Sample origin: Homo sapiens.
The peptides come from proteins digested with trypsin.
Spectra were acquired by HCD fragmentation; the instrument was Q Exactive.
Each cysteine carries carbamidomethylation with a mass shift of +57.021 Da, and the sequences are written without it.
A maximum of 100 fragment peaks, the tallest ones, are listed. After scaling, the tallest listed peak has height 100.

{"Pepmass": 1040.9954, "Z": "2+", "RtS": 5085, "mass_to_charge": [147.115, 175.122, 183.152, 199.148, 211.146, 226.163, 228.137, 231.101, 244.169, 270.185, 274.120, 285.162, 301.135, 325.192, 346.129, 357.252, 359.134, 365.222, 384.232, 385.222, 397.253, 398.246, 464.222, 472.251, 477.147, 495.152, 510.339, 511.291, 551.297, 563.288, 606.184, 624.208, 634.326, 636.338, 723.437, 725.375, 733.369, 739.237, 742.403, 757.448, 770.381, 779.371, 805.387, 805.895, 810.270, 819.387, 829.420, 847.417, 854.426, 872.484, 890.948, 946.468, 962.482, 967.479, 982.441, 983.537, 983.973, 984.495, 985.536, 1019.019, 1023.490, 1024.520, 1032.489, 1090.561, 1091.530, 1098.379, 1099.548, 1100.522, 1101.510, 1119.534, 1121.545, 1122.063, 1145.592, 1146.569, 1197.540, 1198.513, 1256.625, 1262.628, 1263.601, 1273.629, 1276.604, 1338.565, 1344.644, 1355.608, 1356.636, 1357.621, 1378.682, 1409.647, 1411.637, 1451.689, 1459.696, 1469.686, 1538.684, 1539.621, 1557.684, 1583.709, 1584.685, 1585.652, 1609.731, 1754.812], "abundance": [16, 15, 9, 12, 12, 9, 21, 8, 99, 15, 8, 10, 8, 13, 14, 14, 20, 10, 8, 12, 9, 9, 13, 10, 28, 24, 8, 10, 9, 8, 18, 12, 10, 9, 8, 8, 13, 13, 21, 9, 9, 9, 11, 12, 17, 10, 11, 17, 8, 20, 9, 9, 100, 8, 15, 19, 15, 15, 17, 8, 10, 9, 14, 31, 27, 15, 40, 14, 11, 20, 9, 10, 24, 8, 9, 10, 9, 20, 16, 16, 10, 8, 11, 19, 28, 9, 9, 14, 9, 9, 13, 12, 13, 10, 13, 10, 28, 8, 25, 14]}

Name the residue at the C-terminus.
Arginine [R].

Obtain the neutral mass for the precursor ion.
It comes to 2079.976 Da, via (m/z − 1.00728) × 2.

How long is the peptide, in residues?
Peptide length = 17 residues.

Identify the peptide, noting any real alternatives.
DWGLAEFYHPGQEYNVR, almost certain

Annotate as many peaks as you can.
y1 175.12 | a2 274.12 | b3 359.13 | y4 551.30 | y13++ 805.39 | y13++ isotope 805.90 | b7 819.39 | y7-H2O 847.42 | y8 962.48 | b8 982.44 | precursor-NH3++ 1032.49 | y9 1099.55 | b9-H2O 1101.51 | b10-H2O 1198.51 | y11 1409.65 | y12 1538.68 | y13 1609.73

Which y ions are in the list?
y1, y4, y8, y9, y11, y12 and y13.

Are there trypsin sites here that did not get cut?
Missed sites: 0.

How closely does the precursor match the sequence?
The m/z calculates to 1040.9792, so the error is +15.5 ppm.